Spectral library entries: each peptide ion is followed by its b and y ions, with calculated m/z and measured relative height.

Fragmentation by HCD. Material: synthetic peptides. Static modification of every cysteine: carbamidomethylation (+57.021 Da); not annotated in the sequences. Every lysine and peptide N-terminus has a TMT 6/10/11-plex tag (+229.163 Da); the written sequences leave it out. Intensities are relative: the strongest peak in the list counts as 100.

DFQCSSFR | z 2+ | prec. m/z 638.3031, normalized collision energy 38
<pre>
175.119: 100 <y(1)>
322.187: 13 <y(2)>
345.197: 86 <b(1)>
409.219: 16 <y(3)>
492.266: 37 <b(2)>
496.251: 16 <y(4)>
620.324: 73 <b(3)>
656.282: 20 <y(5)>
780.355: 25 <b(4)>
784.341: 15 <y(6)>
867.387: 26 <b(5)>
931.409: 94 <y(7)>
954.419: 27 <b(6)>
1101.487: 16 <b(7)>
</pre>

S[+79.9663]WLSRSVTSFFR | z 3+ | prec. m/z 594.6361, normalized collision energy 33
<pre>
175.119: 67 <y(1)>
322.187: 6 <y(2)>
397.169: 41 <b(1)>
469.256: 8 <y(3)>
470.236: 33 <b(5)++>
500.272: 22 <y(8)++>
513.752: 10 <b(6)++>
543.788: 100 <y(9)++>
563.286: 12 <b(7)++>
600.330: 36 <y(10)++>
613.810: 5 <b(8)++>
657.336: 59 <y(5)>
693.370: 74 <y(11)++>
696.332: 26 <b(3)>
730.860: 11 <b(10)++>
756.404: 46 <y(6)>
804.395: 14 <b(11)++>
843.436: 29 <y(7)>
</pre>

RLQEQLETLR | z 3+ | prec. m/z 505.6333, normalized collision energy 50
<pre>
175.119: 100 <y(1)>
193.639: 23 <b(1)++>
250.181: 3 <b(2)++>
288.203: 13 <y(2)>
314.211: 9 <b(3)++>
378.732: 36 <b(4)++>
386.271: 9 <b(1)>
389.251: 26 <y(3)>
442.761: 53 <b(5)++>
499.355: 34 <b(2)>
518.293: 20 <y(4)>
563.825: 5 <b(7)++>
627.414: 4 <b(3)>
631.377: 14 <y(5)>
756.457: 18 <b(4)>
759.436: 5 <y(6)>
884.515: 13 <b(5)>
888.479: 4 <y(7)>
997.599: 1 <b(6)>
1016.537: 2 <y(8)>
1126.642: 1 <b(7)>
1129.621: 2 <y(9)>
</pre>

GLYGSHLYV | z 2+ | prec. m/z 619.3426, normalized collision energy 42
<pre>
281.150: 5 <y(2)>
287.192: 6 <b(1)>
400.276: 16 <b(2)>
422.729: 15 <b(6)++>
563.339: 16 <b(3)>
620.361: 40 <b(4)>
707.393: 100 <b(5)>
844.451: 6 <b(6)>
</pre>

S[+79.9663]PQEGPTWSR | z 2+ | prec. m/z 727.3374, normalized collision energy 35
<pre>
175.119: 34 <y(1)>
262.151: 8 <y(2)>
397.169: 67 <b(1)>
448.230: 5 <y(3)>
529.257: 4 <y(9)++>
622.280: 7 <b(3)>
646.331: 10 <y(5)>
703.352: 63 <y(6)>
751.323: 14 <b(4)>
808.344: 5 <b(5)>
832.395: 16 <y(7)>
960.453: 8 <y(8)>
1057.506: 100 <y(9)>
</pre>

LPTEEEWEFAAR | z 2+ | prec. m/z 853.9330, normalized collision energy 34
<pre>
175.119: 17 <y(1)>
246.156: 3 <y(2)>
317.193: 3 <y(3)>
343.254: 100 <b(1)>
440.307: 1 <b(2)>
464.262: 16 <y(4)>
541.355: 2 <b(3)>
593.304: 2 <y(5)>
670.397: 4 <b(4)>
682.810: 3 <y(11)++>
779.383: 9 <y(6)>
799.440: 4 <b(5)>
908.426: 5 <y(7)>
928.482: 10 <b(6)>
1037.469: 5 <y(8)>
1114.562: 3 <b(7)>
1166.511: 3 <y(9)>
1243.604: 6 <b(8)>
1267.559: 4 <y(10)>
1364.612: 51 <y(11)>
1390.673: 1 <b(9)>
1532.747: 1 <b(11)>
</pre>

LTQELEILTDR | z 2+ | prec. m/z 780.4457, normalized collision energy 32
<pre>
175.119: 100 <y(1)>
290.146: 6 <y(2)>
343.254: 54 <b(1)>
391.194: 9 <y(3)>
444.302: 20 <b(2)>
504.278: 12 <y(4)>
572.361: 13 <b(3)>
617.362: 34 <y(5)>
701.403: 33 <b(4)>
746.404: 9 <y(6)>
814.487: 21 <b(5)>
859.488: 23 <y(7)>
943.530: 67 <b(6)>
988.531: 15 <y(8)>
1056.614: 40 <b(7)>
1116.589: 19 <y(9)>
1169.698: 20 <b(8)>
1217.637: 55 <y(10)>
1270.746: 5 <b(9)>
1385.773: 48 <b(10)>
</pre>

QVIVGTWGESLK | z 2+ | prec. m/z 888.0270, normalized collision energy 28
<pre>
358.229: 100 <b(1)>
376.276: 67 <y(1)>
457.297: 100 <b(2)>
570.381: 100 <b(3)>
576.392: 33 <y(3)>
669.450: 100 <b(4)>
762.456: 33 <y(5)>
827.519: 33 <b(6)>
948.535: 33 <y(6)>
1106.604: 67 <y(8)>
1205.673: 67 <y(9)>
</pre>

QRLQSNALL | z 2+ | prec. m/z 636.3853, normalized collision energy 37
<pre>
132.102: 6 <y(1)>
245.186: 12 <y(2)>
358.229: 3 <b(1)>
378.240: 6 <b(4)++>
421.756: 5 <b(5)++>
430.266: 5 <y(4)>
478.777: 86 <b(6)++>
514.296: 100 <b(7)++>
570.838: 45 <b(8)++>
755.473: 2 <b(4)>
842.505: 2 <b(5)>
914.542: 1 <y(8)>
956.547: 8 <b(6)>
1027.585: 11 <b(7)>
1140.669: 2 <b(8)>
</pre>

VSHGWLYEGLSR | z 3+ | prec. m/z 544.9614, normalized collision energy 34
<pre>
175.119: 12 <y(1)>
262.151: 5 <y(2)>
277.168: 38 <b(3)++>
305.679: 57 <b(4)++>
329.239: 6 <b(1)>
362.685: 1 <y(6)++>
375.235: 3 <y(3)>
398.719: 94 <b(5)++>
416.271: 22 <b(2)>
432.257: 49 <y(4)>
455.261: 48 <b(6)++>
536.792: 7 <b(7)++>
553.330: 19 <b(3)>
561.299: 47 <y(5)>
601.314: 3 <b(8)++>
610.351: 64 <b(4)>
629.825: 3 <b(9)++>
724.362: 100 <y(6)>
796.430: 10 <b(5)>
837.446: 54 <y(7)>
909.514: 3 <b(6)>
1023.526: 8 <y(8)>
1080.547: 10 <y(9)>
</pre>

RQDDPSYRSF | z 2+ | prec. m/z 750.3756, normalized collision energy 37
<pre>
253.118: 1 <y(2)>
386.271: 4 <b(1)>
409.219: 1 <y(3)>
514.330: 1 <b(2)>
546.270: 1 <b(7)++>
624.320: 3 <b(8)++>
629.357: 18 <b(3)>
659.315: 1 <y(5)>
667.836: 2 <b(9)++>
744.384: 79 <b(4)>
756.367: 100 <y(6)>
871.394: 8 <y(7)>
928.469: 1 <b(6)>
1114.480: 3 <y(9)>
</pre>

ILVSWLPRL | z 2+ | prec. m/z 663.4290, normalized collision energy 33
<pre>
132.102: 7 <y(1)>
343.254: 87 <b(1)>
385.256: 34 <y(3)>
456.338: 49 <b(2)>
498.340: 8 <y(4)>
555.407: 42 <b(3)>
597.882: 59 <b(8)++>
642.439: 37 <b(4)>
684.419: 12 <y(5)>
771.451: 38 <y(6)>
828.518: 36 <b(5)>
870.520: 47 <y(7)>
941.602: 62 <b(6)>
983.604: 100 <y(8)>
</pre>

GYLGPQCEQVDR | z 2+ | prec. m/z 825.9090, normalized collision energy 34
<pre>
175.119: 100 <y(1)>
287.192: 41 <b(1)>
290.146: 11 <y(2)>
450.255: 98 <b(2)>
517.273: 35 <y(4)>
563.339: 68 <b(3)>
620.361: 61 <b(4)>
806.346: 8 <y(6)>
845.472: 34 <b(6)>
1005.503: 10 <b(7)>
1031.458: 22 <y(8)>
1088.479: 57 <y(9)>
1134.545: 20 <b(8)>
1201.563: 21 <y(10)>
1262.604: 8 <b(9)>
1364.626: 7 <y(11)>
1476.699: 17 <b(11)>
</pre>

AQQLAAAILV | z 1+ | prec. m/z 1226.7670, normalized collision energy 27
<pre>
301.207: 3 <b(1)>
429.266: 6 <b(2)>
557.324: 14 <b(3)>
670.409: 27 <b(4)>
741.446: 37 <b(5)>
812.483: 47 <b(6)>
883.520: 78 <b(7)>
996.604: 100 <b(8)>
1109.688: 53 <b(9)>
</pre>